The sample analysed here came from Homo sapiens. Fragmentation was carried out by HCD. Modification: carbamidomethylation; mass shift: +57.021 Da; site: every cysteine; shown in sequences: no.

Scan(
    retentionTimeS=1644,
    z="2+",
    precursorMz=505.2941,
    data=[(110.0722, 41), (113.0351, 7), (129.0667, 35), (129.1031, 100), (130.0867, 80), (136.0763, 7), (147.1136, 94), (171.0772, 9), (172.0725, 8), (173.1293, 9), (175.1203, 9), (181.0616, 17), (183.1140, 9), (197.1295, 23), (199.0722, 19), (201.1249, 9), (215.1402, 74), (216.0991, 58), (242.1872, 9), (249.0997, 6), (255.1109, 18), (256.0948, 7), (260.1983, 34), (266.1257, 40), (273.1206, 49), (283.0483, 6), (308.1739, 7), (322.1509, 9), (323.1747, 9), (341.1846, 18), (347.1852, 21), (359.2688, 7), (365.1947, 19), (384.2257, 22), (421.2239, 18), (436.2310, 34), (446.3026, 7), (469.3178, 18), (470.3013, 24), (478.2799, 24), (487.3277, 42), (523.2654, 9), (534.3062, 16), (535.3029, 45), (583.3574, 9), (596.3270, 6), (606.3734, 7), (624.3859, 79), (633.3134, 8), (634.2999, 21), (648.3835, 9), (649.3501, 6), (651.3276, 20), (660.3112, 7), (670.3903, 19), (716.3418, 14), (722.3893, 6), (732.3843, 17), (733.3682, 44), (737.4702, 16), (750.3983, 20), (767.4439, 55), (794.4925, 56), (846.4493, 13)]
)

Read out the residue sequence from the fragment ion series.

The 2+ precursor ion, m/z 505.2941, has neutral mass 1008.574 Da.

y series, C-terminal residue first, counted from water plus a proton (19.018):
y1 147.1136: +128.0958 = K
y2 260.1983: +113.0847 = L/I
y3 359.2688: +99.0705 = V
y4 487.3277: +128.0589 = Q
y5 624.3859: +137.0582 = H
y6 737.4702: +113.0843 = L/I
y7 794.4925: +57.0223 = G
How far from the last y ion to MH+? 215.09 = a mass that would fit N + T, or Q + S

The b series is read from the N-terminus and starts from a proton (1.007):
b2 216.0991: +215.0918 = a mass that would fit N + T, or Q + S
b3 273.1206: +57.0215 = G
b5 523.2654: +250.1448 = a mass that would fit H + L/I
b6 651.3276: +128.0622 = Q
b7 750.3983: +99.0707 = V
Step from the final b ion to the whole peptide (MH+ - H2O): 241.17 = a mass that would fit K + L/I

So far the sequence reads [gap 215.0918]GLHQVLK, with masses in place of the unread parts. L is written for L/I.

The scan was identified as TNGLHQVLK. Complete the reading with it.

The gap of 215.0918 is TN, calculated 215.091.
Total: 1008.572 Da calculated, 1008.574 Da from the precursor.

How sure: 0.99
Interpreted peaks: imm(H) at 110.0722; y1-H2O at 129.1031; y1-NH3 at 130.0867; y1 at 147.1136; internal NG at 172.0725; b2-NH3 at 199.0722; b2 at 216.0991; y2-H2O at 242.1872; b3-H2O at 255.1109; b3-NH3 at 256.0948; y2 at 260.1983; internal HQ at 266.1257; b3 at 273.1206; internal GLH at 308.1739; y3 at 359.2688; internal HQV at 365.1947; internal GLHQ at 436.2310; y4-H2O at 469.3178; y4-NH3 at 470.3013; internal LHQV at 478.2799; y4 at 487.3277; b5 at 523.2654; y5 at 624.3859; b6-H2O at 633.3134; b6-NH3 at 634.2999; b6 at 651.3276; b7-H2O at 732.3843; b7-NH3 at 733.3682; y6 at 737.4702; b7 at 750.3983; y7 at 794.4925; b8-NH3 at 846.4493